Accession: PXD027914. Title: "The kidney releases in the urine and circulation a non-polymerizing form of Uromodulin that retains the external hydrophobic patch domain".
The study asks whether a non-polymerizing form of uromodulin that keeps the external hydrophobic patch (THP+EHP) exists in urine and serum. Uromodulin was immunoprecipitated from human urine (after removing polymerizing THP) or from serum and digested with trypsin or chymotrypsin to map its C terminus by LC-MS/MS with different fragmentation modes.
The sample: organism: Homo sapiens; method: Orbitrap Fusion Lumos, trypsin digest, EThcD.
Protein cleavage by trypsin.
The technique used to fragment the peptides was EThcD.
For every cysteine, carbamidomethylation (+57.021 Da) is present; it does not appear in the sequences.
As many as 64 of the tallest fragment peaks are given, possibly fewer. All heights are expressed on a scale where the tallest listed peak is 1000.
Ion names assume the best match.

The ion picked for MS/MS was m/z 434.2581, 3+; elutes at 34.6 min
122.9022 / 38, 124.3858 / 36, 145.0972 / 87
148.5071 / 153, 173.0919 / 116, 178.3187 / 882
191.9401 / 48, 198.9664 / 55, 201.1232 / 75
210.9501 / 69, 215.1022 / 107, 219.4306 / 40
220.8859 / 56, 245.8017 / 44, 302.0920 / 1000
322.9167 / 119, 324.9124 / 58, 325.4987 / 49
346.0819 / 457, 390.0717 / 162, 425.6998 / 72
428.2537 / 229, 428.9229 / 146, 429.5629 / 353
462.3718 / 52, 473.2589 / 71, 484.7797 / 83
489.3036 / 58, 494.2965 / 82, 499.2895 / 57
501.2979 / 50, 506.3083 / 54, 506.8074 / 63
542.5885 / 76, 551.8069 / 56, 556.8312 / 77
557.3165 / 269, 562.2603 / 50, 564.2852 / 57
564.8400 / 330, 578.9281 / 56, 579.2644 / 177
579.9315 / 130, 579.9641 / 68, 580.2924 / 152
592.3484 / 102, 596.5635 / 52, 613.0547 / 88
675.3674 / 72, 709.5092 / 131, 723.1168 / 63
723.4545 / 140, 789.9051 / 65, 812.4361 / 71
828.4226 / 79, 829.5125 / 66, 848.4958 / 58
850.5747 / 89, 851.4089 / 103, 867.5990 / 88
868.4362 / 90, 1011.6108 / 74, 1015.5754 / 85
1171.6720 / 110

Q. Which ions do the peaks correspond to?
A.
ion	m/z
a(2)	145.0972
b(2)	173.0919
p-H2O(3+)	428.2537
z(4)	473.2589
z(10)(2+)	506.3083
z(10)(2+)+i	506.8074
z(11)(2+)	556.8312
y(11)(2+)	564.8400
z(12)(2+)	592.3484
c(9)	829.5125
z(10)	1011.6108
c(11)	1015.5754
c(12)	1171.6720

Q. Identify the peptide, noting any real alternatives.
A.
- TATLVVAVGEGRK (prob. 95%)